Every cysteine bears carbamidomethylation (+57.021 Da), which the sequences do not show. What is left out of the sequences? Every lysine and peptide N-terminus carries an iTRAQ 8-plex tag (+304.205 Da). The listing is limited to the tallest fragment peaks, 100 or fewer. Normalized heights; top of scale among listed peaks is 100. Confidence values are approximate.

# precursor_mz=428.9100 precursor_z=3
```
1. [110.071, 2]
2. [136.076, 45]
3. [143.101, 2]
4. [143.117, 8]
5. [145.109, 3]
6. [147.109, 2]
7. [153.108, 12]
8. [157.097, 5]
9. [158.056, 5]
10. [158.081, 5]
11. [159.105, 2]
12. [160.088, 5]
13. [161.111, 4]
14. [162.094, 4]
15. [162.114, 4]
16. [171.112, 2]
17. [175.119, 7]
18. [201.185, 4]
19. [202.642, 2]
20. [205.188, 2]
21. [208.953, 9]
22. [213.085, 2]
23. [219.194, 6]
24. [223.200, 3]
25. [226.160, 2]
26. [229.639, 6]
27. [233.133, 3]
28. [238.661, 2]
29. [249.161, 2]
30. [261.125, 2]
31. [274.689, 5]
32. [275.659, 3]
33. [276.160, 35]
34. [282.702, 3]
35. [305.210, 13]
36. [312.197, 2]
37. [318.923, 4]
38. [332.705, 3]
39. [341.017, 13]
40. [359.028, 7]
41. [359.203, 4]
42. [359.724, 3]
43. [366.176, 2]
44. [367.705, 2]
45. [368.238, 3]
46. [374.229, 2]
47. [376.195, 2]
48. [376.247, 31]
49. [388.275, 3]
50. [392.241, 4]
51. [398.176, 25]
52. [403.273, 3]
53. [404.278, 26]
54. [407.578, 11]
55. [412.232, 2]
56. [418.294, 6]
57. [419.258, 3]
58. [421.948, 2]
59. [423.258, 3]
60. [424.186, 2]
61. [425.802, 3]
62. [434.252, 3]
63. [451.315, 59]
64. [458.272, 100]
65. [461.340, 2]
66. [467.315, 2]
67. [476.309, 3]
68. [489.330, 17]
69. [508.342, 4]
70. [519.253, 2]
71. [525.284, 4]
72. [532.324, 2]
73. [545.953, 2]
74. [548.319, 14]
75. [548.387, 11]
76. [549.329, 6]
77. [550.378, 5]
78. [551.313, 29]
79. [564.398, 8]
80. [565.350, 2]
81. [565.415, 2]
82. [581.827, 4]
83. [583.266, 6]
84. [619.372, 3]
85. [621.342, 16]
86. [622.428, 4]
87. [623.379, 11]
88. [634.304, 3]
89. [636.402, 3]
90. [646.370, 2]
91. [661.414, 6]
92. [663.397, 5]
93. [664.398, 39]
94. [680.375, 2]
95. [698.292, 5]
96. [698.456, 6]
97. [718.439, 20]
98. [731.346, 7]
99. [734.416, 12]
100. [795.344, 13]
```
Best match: VM[Oxidation]LYPSRV
Estimated confidence: 75%
Precursor neutral mass: 1283.708 Da
Interpreted peaks:
  458.27 y_4
  136.08 imm(Y)
  664.40 b_3
  551.31 b_2
  404.28 b_1
  621.34 y_5
  305.21 intact tag
  734.42 y_6
  407.58 prec-64^3+
  229.64 y_4^2+
  359.20 y_6-17^2+
  636.40 a_3
  424.19 int(M[Oxidation]LY)

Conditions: Sample origin: Phaeodactylum tricornutum. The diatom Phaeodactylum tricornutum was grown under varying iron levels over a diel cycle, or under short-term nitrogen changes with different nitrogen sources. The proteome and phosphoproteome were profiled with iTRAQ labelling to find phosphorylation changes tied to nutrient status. Experimental condition: material: cells. Proteins were proteolysed with trypsin. Tandem mass spectra were obtained on LTQ Orbitrap Velos.